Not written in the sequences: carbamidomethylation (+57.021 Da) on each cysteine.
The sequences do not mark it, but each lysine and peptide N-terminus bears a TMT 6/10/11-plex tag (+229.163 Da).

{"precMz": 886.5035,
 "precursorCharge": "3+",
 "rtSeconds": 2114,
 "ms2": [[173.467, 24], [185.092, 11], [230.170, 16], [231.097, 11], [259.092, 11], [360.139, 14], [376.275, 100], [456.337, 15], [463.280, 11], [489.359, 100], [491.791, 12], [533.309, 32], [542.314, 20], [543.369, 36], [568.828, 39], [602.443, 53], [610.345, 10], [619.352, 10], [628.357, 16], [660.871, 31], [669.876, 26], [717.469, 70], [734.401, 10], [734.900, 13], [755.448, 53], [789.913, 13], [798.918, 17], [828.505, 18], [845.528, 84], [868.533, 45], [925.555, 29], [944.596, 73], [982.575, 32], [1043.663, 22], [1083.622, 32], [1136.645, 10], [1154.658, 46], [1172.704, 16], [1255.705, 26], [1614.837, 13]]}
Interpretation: LLSPDLGGTATTEEVVQDILK
Posterior probability: 99%
Molecular formula: C112[13C]8H203N25[15N]2O39 | Error: -2.0 ppm | Share of listed intensity explained: 77% | Bond coverage: 17 of 20 | Protein match: homoisocitrate dehydrogenase (CTHT_0055150, G0SBX6) | Taxon: Chaetomium thermophilum
Labelled peaks: 185.09 -> int SP; 230.17 -> tag ion; 231.10 -> int TE; 259.09 -> int EE; 360.14 -> int TEE; 376.28 -> y(1); 456.34 -> b(2); 489.36 -> y(2); 543.37 -> b(3); 602.44 -> y(3); 717.47 -> y(4); 755.45 -> b(5); 828.51 -> y(5)-NH3; 845.53 -> y(5); 868.53 -> b(6); 925.56 -> b(7); 944.60 -> y(6); 982.58 -> b(8); 1043.66 -> y(7); 1083.62 -> b(9); 1136.65 -> b(10)-H2O; 1154.66 -> b(10); 1172.70 -> y(8); 1255.71 -> b(11); 1614.84 -> b(14)

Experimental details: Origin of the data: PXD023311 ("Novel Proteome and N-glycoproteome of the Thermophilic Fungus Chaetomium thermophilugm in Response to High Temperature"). organism=Thermochaetoides thermophila. Conditions of this sample: strain: CGMCC 3.17990; material: mycelium; medium: CCM medium; time: 3 days growth; temperature: 30, 50 and 55 °C mixed in one TMT set; fraction: 15. Digestion enzyme: trypsin. MS/MS on Q Exactive Plus, fragmentation by HCD.